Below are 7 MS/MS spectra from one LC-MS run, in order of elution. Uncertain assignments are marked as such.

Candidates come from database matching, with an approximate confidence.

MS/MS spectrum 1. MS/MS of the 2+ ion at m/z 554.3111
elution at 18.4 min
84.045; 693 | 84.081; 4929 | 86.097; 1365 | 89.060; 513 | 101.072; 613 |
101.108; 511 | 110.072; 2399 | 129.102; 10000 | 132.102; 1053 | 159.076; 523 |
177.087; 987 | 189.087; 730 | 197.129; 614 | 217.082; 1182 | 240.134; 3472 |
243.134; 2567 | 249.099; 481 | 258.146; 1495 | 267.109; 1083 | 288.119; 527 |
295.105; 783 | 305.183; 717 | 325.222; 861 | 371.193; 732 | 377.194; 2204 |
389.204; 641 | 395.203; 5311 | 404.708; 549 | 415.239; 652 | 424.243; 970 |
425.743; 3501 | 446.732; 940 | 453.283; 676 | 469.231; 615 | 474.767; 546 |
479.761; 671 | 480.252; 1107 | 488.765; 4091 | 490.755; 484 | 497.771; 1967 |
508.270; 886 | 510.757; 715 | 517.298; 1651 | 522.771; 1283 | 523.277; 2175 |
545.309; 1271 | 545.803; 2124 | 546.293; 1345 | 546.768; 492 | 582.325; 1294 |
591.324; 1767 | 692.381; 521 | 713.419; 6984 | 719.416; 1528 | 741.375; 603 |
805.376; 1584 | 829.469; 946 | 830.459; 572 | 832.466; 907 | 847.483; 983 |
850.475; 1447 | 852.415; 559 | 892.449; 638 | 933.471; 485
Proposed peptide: KEHPVKQEL - 0.99
Precursor mass error: -0.7 ppm
Backbone bonds with an ion: 6 of 8
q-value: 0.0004
Peaks accounted for: immonium E-H2O (84.045) | immonium K-NH3 (84.081) | immonium L/I (86.097) | immonium Q (101.072) | a1 (101.108) | immonium H (110.072) | y1 (132.102) | PV internal (197.129) | b2-H2O (240.134) | y2-H2O (243.134) | EH-H2O internal (249.099) | b2 (258.146) | EH internal (267.109) | PVK internal (325.222) | y3-H2O (371.193) | b3-H2O (377.194) | y3 (389.204) | b3 (395.203) | b7-H2O^2+ (415.239) | b7^2+ (424.243) | y7^2+ (425.743) | PVKQ internal (453.283) | b8-H2O^2+ (479.761) | b8-NH3^2+ (480.252) | b8^2+ (488.765) | y4 (517.298) | precursor-H2O^2+ (545.309) | precursor-NH3^2+ (545.803) | PVKQE internal (582.325) | b5 (591.324) | y6 (713.419) | b6 (719.416) | b7-H2O (829.469) | b7-NH3 (830.459) | y7-H2O (832.466) | b7 (847.483) | y7 (850.475)

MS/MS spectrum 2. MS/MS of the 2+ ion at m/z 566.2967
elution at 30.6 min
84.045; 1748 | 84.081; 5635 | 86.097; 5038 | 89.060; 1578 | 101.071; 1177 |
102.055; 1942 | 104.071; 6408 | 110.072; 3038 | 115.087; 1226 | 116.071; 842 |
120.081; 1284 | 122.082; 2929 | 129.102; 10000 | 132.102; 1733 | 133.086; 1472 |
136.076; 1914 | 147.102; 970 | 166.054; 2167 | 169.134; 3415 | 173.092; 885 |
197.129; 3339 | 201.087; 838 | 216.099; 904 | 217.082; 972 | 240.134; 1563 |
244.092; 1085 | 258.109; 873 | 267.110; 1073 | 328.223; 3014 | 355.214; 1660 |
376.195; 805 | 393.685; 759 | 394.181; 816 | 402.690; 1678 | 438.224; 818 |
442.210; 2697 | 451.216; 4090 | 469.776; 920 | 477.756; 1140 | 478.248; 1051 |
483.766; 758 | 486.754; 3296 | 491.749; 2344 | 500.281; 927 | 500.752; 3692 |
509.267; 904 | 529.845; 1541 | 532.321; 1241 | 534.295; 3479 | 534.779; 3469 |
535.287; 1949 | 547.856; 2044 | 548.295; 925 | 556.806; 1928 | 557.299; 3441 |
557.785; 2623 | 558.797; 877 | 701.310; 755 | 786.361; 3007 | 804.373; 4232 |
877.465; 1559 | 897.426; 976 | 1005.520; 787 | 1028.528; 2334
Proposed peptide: NEEKRLPVM[Oxidation] - 0.40; another sequence or form - 0.60
Peaks accounted for: immonium E-H2O (84.045) | immonium K-NH3 (84.081) | immonium L/I (86.097) | immonium E (102.055) | y1 (166.054) | a2 (216.099) | b2 (244.092) | b8^2+ (483.766) | y8-NH3^2+ (500.752) | y8^2+ (509.267) | precursor-CH4SO^2+ (534.295) | precursor-H2O^2+ (557.299) | precursor-NH3^2+ (557.785)

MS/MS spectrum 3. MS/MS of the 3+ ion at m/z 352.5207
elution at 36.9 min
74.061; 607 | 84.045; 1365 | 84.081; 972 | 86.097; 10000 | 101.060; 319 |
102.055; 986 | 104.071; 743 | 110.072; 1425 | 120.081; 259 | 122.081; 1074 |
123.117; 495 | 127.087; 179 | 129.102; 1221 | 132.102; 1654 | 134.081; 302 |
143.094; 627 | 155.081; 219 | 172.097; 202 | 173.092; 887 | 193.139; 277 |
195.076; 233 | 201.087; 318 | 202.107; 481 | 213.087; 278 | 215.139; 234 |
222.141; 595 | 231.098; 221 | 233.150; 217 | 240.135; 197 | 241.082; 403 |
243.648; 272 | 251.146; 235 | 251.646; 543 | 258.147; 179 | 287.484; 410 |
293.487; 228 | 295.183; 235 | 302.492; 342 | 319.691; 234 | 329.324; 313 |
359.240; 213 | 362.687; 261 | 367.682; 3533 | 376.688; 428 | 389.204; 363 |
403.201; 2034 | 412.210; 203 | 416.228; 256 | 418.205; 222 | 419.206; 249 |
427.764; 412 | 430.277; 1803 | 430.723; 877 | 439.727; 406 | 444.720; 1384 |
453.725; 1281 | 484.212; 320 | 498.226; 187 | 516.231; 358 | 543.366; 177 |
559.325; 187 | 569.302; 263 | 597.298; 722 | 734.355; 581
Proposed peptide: EESRIHATL - 0.90
Precursor mass error: -0.4 ppm
Backbone bonds with an ion: 3 of 8
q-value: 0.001
Peaks accounted for: immonium T (74.061) | immonium E-H2O (84.045) | immonium L/I (86.097) | a1 (102.055) | immonium H (110.072) | y1 (132.102) | AT-H2O internal (155.081) | AT internal (173.092) | y2-H2O (215.139) | a2 (231.098) | y2 (233.150) | b2-H2O (241.082) | b6-H2O^2+ (367.682) | b6^2+ (376.688) | b7-H2O^2+ (403.201) | b7^2+ (412.210) | b8-H2O^2+ (453.725) | b4-H2O (484.212) | b5-H2O (597.298) | b6-H2O (734.355)

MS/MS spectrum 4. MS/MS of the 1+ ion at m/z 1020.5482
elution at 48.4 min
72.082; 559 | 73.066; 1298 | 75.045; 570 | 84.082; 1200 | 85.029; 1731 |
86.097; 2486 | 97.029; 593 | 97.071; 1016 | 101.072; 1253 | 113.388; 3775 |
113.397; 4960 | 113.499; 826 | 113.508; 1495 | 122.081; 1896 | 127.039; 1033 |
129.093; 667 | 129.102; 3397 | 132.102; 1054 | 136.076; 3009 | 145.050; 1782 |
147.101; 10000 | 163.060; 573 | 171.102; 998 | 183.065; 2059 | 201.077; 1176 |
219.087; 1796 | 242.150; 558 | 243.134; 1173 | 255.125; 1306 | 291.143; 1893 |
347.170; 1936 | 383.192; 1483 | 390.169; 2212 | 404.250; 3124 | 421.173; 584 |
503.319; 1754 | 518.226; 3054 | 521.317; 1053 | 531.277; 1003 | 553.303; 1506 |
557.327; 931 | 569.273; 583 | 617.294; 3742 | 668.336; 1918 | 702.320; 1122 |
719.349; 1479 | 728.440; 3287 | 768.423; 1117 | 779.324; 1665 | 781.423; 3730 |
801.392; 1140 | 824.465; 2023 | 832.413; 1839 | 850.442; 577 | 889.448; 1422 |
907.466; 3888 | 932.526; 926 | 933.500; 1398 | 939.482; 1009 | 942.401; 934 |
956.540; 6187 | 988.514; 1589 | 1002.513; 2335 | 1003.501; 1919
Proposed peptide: YEQAARVAI - 0.90
Precursor mass error: +0.9 ppm
Backbone bonds with an ion: 4 of 8
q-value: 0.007
Peaks accounted for: immonium V (72.082) | immonium L/I (86.097) | immonium Q (101.072) | y1 (132.102) | immonium Y (136.076) | b3 (421.173) | b6-NH3 (702.320) | b6 (719.349) | y7 (728.440) | b7-NH3 (801.392) | b8 (889.448)

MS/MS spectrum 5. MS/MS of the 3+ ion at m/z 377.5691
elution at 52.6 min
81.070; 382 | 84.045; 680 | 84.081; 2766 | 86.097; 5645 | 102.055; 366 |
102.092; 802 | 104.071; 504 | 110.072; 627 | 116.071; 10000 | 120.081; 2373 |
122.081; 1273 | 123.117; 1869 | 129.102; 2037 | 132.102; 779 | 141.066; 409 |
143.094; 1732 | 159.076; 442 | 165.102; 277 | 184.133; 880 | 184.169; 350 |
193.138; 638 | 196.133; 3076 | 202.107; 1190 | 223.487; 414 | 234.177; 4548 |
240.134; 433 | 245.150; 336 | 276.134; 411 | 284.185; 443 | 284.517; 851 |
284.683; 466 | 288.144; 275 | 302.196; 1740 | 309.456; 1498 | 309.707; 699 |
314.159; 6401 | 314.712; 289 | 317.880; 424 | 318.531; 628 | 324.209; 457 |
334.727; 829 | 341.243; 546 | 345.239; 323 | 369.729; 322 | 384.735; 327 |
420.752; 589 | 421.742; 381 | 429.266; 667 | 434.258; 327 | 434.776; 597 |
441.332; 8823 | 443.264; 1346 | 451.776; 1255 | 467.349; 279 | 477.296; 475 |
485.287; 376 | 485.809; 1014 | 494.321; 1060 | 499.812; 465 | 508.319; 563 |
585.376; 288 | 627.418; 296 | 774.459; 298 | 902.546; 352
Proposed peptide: KEKKIFQIP - 0.70; KGKSLLGAFIP - 0.20
Another sequence also explains some of the peaks.
Peaks accounted for (first sequence): immonium E-H2O (84.045) | immonium K-NH3 (84.081) | immonium L/I (86.097) | immonium E (102.055) | y1 (116.071) | immonium F (120.081) | b2-H2O (240.134) | b7-NH3^2+ (443.264) | b7^2+ (451.776) | b8^2+ (508.319) | b5 (627.418) | b7 (902.546)

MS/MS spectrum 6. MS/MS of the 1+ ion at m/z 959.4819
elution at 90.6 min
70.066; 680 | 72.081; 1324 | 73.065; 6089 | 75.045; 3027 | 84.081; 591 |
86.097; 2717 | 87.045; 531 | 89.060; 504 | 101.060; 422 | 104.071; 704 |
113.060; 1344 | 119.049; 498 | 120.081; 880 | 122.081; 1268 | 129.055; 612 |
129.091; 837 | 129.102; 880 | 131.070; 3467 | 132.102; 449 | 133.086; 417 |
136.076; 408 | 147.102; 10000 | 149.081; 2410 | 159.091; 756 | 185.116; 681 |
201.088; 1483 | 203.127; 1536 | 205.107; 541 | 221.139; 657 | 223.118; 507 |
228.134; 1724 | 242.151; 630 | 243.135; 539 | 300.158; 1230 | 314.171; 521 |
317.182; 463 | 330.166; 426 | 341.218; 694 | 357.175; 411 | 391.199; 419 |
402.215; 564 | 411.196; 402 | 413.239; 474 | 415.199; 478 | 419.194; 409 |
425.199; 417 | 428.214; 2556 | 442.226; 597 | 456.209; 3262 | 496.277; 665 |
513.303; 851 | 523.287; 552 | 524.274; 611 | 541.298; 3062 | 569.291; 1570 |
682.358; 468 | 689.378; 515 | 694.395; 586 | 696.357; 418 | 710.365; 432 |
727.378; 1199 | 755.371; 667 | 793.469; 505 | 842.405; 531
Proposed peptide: AEVQLWDV - 0.99
Precursor mass error: -1.4 ppm
Backbone bonds with an ion: 6 of 7
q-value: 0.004
Peaks accounted for: immonium V (72.081) | immonium L/I (86.097) | immonium W (159.091) | b2 (201.088) | b3 (300.158) | VQL internal (341.218) | EVQ internal (357.175) | LWD internal (415.199) | y3 (419.194) | b4 (428.214) | a5 (513.303) | b5-H2O (523.287) | b5-NH3 (524.274) | b5 (541.298) | b6 (727.378) | b7 (842.405)

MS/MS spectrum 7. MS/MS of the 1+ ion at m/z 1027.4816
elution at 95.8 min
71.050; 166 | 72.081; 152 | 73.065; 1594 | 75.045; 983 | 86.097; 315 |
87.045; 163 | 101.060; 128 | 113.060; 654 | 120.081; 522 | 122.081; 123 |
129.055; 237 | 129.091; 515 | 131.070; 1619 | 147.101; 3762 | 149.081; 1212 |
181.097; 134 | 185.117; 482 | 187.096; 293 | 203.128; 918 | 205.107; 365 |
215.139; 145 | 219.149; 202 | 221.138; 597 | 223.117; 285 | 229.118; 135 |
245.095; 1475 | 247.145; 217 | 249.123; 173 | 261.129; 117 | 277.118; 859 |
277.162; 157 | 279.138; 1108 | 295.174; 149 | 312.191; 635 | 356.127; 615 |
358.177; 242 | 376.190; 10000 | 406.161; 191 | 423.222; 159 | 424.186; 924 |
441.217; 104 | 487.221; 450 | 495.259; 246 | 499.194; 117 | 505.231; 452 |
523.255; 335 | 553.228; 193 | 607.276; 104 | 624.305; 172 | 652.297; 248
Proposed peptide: FEFVEPM[Oxidation]L - 0.99
Precursor mass error: +1.1 ppm
Backbone bonds with an ion: 5 of 7
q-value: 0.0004
Peaks accounted for: immonium V (72.081) | immonium L/I (86.097) | immonium F (120.081) | y2-CH4SO (215.139) | FV-CO internal (219.149) | VE internal (229.118) | PM[Oxidation] internal (245.095) | FV internal (247.145) | a2 (249.123) | b2 (277.118) | y2 (279.138) | y3-CH4SO (312.191) | y3-H2O (358.177) | y3 (376.190) | b3 (424.186) | y4-H2O (487.221) | a4 (495.259) | y4 (505.231) | b4 (523.255) | a5 (624.305) | b5 (652.297)

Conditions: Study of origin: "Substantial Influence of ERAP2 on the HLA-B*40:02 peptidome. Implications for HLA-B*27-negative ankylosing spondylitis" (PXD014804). The sample analysed here came from Homo sapiens. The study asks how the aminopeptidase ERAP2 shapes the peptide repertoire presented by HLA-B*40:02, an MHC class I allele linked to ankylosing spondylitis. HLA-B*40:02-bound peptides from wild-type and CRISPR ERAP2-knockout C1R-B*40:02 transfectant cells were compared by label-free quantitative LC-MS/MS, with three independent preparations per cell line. Conditions of this sample: strain: HMy2.C1R transfected with HLA-B*40:02; material: B lymphoblastoid cells; extract: HLA class I-bound peptides (W6/32 immunoaffinity, acid elution). The peptides went into the measurement without being digested by a protease. MS2 spectra: HCD, acquired on Q Exactive.